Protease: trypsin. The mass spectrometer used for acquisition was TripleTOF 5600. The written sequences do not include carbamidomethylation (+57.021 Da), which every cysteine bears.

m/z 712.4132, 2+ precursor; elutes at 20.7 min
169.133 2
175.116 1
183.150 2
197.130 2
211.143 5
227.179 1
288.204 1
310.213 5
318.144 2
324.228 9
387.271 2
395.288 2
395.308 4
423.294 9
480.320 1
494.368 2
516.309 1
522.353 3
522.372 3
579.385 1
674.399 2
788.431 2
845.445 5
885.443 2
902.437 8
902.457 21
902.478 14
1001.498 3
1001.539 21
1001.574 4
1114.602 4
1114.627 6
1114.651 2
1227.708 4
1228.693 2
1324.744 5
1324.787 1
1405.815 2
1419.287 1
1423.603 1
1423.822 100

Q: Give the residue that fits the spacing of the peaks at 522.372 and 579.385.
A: The separation is 57.013, consistent with glycine (G) at residue mass 57.021.

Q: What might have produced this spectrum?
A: VPLLVGGNGTEVLR
Probability: 99%
Alternatives: nothing close

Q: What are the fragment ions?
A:
| m/z | ion |
|---|---|
| 1423.822 | p |
| 1001.539 | y10 |
| 902.478 | y9 |
| 324.228 | internal PLL |
| 423.294 | b4 |
| 1114.627 | y11 |
| 1324.744 | y13 |
| 310.213 | b3 |
| 845.445 | y8 |
| 1227.708 | y12 |
| 395.308 | a4 |
| 522.372 | b5 |
| 197.130 | b2 |
| 494.368 | a5 |
| 885.443 | y9-NH3 |
| 387.271 | y3 |
| 169.133 | a2 |
| 674.399 | y6 |
| 1228.693 | y12 isotope |
| 788.431 | y7 |
| 579.385 | b6 |
| 480.320 | internal PLLVG |
| 175.116 | y1 |
| 288.204 | y2 |
| 516.309 | y4 |

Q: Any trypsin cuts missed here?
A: None were missed.

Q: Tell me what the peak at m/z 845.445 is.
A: Assignment for m/z 845.445: y8, i.e. the last 8 residues (GNGTEVLR), charge 1+.

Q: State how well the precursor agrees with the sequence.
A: m/z calculated: 712.4170. Resulting error: -5.3 ppm.